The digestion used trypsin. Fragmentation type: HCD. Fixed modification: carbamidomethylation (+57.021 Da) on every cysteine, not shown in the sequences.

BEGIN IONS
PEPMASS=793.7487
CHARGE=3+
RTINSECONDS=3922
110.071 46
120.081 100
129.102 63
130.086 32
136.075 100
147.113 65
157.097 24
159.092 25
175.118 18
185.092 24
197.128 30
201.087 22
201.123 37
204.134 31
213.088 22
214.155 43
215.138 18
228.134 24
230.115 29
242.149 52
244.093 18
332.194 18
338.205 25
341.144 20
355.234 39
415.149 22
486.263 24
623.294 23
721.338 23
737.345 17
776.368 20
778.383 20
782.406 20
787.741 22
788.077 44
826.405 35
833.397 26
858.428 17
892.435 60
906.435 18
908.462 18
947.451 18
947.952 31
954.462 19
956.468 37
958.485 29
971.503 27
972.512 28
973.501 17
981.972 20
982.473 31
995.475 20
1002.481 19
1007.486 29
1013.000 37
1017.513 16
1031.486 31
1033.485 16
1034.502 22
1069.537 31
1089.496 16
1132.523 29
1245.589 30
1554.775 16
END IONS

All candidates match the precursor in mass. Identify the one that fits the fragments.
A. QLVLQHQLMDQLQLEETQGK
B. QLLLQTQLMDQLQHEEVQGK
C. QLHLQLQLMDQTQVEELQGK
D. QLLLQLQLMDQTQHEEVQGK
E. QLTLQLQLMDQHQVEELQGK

B, peptide QLLLQTQLMDQLQHEEVQGK.

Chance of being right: 99%
Marked peaks:
immonium H 110.07
y1-H2O 129.10
y1-NH3 130.09
y1 147.11
y2 204.13
a2 214.16
b2 242.15
y3 332.19
b3-NH3 338.21
b3 355.23
y12++ 721.34
p-H2O+++ 787.74
p-NH3+++ 788.08
y7 826.41
y14-NH3++ 833.40
y15++ 892.44
y16-H2O++ 947.45
y16-NH3++ 947.95
y8 954.46
y16++ 956.47
y17++ 1013.00
y18++ 1069.54
y13 1554.78